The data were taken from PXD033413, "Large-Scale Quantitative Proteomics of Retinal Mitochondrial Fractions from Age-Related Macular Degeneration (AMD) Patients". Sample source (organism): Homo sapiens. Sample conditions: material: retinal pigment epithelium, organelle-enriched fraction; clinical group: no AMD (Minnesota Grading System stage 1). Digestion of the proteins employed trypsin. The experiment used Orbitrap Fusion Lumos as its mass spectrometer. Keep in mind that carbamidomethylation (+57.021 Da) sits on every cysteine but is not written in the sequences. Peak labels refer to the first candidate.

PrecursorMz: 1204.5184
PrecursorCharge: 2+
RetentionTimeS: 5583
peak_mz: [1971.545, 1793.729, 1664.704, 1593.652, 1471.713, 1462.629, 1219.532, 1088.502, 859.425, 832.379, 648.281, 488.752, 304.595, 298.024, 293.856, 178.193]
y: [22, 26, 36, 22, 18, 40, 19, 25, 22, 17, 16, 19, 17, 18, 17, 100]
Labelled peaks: 859.425 y7, 1088.502 y9, 1219.532 y10, 1462.629 y12, 1593.652 y13, 1664.704 y14, 1793.729 y15
Rank 1: ETVGDLEAMNEMNDELQENAR (0.90)
PTMs: none
Calculated monoisotopic mass: 2407.0268 Da
Precursor mass error: -1.9 ppm
Explained intensity: 44%
Species: Homo sapiens
Order not shown by the fragments: E1-L6, N10-E11, N13-D14, E15-R21